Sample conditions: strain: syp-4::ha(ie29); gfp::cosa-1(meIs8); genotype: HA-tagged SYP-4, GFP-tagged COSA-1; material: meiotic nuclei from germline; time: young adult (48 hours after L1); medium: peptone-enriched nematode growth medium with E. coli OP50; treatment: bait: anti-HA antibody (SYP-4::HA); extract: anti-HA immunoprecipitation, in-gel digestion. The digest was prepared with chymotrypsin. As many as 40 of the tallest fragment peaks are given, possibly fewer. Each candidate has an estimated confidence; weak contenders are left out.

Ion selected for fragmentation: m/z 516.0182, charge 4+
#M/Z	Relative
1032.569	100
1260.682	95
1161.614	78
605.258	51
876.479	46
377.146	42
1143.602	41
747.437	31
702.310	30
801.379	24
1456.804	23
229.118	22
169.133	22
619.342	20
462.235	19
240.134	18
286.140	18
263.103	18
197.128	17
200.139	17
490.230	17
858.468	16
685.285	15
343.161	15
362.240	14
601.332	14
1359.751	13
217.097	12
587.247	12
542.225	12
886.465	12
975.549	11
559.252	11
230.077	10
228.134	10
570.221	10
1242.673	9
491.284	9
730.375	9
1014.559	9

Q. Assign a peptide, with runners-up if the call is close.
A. FDNIDPVVEGVEKQESKK (99%)

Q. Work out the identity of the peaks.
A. 169.133 is internal PV-CO; 197.128 is internal PV; 200.139 is internal NI-CO; 228.134 is internal NI; 229.118 is internal ID; 230.077 is internal DN; 263.103 is b2; 286.140 is internal VEG; 343.161 is internal DNI; 362.240 is y3; 377.146 is b3; 462.235 is a4; 490.230 is b4; 491.284 is y4; 587.247 is b5-H2O; 601.332 is y5-H2O; 605.258 is b5; 619.342 is y5; 685.285 is b6-NH3; 702.310 is b6; 747.437 is y6; 801.379 is b7; 858.468 is y7-H2O; 876.479 is y7; 975.549 is y8; 1014.559 is y9-H2O; 1032.569 is y9; 1143.602 is y10-H2O; 1161.614 is y10; 1242.673 is y11-H2O; 1260.682 is y11; 1359.751 is y12; 1456.804 is y13

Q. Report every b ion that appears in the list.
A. b2, b3, b4, b5, b6 and b7.

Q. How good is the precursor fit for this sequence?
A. theoretical_mz=516.0179; error=+0.5 ppm.